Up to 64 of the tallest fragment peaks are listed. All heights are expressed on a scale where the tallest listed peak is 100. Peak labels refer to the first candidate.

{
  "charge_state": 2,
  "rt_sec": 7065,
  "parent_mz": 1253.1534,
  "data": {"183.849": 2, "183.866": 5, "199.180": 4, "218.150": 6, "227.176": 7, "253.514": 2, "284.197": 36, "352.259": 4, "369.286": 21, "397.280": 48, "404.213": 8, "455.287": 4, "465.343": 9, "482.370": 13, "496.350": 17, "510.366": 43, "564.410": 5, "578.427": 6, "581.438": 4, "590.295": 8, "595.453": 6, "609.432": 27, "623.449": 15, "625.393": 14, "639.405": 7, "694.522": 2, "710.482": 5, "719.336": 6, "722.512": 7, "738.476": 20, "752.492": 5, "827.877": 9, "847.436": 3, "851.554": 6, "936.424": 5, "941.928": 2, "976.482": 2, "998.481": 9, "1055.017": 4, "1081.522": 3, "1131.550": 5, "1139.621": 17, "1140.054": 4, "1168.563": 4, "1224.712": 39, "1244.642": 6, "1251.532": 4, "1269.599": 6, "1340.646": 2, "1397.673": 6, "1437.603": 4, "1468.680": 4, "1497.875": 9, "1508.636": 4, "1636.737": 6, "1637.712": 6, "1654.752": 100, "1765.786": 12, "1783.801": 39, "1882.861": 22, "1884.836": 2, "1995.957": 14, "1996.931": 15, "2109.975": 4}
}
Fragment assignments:
y2	218.150
y4	404.213
y5	590.295
y6	719.336
y7	847.436
y9	1081.522
y10	1168.563
y11	1269.599
y12	1340.646
y13	1397.673
y15	1654.752
y15++	827.877
y16	1783.801
y17	1882.861
y17++	941.928
y18	1995.957
y18++	998.481
y19++	1055.017
y21++	1140.054
b2	227.176
b3	284.197
b4	397.280
b5	510.366
b6	623.449
b7	722.512
b8	851.554
y8-H2O	976.482
y15-H2O	1636.737
y15-NH3	1637.712
y16-H2O	1765.786
y21-NH3++	1131.550
a2	199.180
a4	369.286
a5	482.370
a6	595.453
a7	694.522
prec-NH3++	1244.642
internal ILVE	455.287
Possible identities:
1. ILGLILVEPC(cam)GATSSFKEWGEAK (prob. 0.99)
Modified residues: carbamidomethylation on C10
Precursor mass error: -2.5 ppm
Bond coverage: 17 of 22
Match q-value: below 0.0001
Source protein: Protein NDRG3 (NEMVEDRAFT_v1g247562, A7SUY2)
Protein's organism: Nematostella vectensis

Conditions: The sample was sourced from Nematostella vectensis. Enzyme: trypsin. Acquired on Q Exactive with HCD.